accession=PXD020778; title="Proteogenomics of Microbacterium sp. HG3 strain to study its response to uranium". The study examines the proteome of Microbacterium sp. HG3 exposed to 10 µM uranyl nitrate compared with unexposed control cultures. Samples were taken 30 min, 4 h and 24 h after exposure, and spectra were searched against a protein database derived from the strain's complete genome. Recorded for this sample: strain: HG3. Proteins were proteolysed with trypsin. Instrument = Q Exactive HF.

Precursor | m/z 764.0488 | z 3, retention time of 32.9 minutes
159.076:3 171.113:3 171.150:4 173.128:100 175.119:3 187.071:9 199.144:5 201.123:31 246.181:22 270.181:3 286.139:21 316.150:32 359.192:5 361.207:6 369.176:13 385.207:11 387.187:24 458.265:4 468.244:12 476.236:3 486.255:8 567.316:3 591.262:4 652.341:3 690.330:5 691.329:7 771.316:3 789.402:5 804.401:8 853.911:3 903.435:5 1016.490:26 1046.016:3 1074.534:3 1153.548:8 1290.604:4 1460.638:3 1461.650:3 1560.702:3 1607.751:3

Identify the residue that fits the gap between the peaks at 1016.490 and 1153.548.
The match is histidine (H): gap 137.058, residue mass 137.059.

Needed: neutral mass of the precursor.
Computed: 2289.125 Da. Method: (m/z − 1.00728) × 3.

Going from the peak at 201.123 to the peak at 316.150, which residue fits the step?
With a residue mass of 115.027, aspartate (D) matches the gap of 115.027.

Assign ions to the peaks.
y2 +VK (246.181), y3 +D (361.207), y4 +D (476.236), y6 +SQ (691.329), y7 +I (804.401), y9 +PD (1016.490), y10 +H (1153.548), y11 +H (1290.604), b2 +TV (201.123), b3 +D (316.150), b4 +A (387.187), b5 +V (486.255), b4-H2O (369.176), b5-H2O (468.244), b6-H2O (567.316), a2 (173.128), a4 (359.192), int DA-CO (159.076), int AV (171.113), int VV-CO (171.150), int DA (187.071), int VV (199.144), int AVV (270.181), int VDA (286.139), int VDAV (385.207)

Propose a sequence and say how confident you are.
TVDAVVVSTQHHPDISQDDVK
Confidence: 99%

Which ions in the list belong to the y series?
y2, y3, y4, y6, y7, y9, y10 and y11.

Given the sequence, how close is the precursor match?
Error +0.4 ppm vs. calculated m/z 764.0485.

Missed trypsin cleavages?
Count: 0.